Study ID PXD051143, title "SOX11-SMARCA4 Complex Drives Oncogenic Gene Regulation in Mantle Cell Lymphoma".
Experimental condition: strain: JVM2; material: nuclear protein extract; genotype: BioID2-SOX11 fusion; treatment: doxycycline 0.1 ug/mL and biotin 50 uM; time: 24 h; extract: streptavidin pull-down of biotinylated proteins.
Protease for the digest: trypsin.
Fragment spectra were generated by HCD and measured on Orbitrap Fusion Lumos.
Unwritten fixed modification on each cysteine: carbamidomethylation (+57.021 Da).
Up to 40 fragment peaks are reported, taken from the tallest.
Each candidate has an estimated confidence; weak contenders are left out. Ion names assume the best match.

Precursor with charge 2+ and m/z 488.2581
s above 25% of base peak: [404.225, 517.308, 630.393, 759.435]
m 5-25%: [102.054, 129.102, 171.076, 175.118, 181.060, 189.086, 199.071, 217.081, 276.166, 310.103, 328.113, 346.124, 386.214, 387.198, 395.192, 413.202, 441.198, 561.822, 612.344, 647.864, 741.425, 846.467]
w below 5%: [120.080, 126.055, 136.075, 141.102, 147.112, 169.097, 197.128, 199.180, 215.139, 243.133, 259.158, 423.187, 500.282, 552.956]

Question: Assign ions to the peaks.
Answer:
175.118  y1
276.166  y2
404.225  y3
517.308  y4
259.158  y4^2
630.393  y5
759.435  y6
846.467  y7
217.081  b2
346.124  b3
386.214  y3-H2O
387.198  y3-NH3
500.282  y4-NH3
741.425  y6-H2O
199.071  b2-H2O
328.113  b3-H2O
441.198  b4-H2O
102.054  a1
189.086  a2
215.139  internal-EL-CO
243.133  internal-EL

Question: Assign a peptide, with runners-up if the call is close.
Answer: ESELIQTR [confident]

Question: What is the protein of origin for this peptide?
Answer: Zinc finger protein Aiolos (IKZF3, Q9UKT9), residues 295 to 302; number of other genes with the same peptide: 1.

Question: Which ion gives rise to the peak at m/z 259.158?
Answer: m/z 259.158: y4^2, the last 4 residues (IQTR), charge 2+.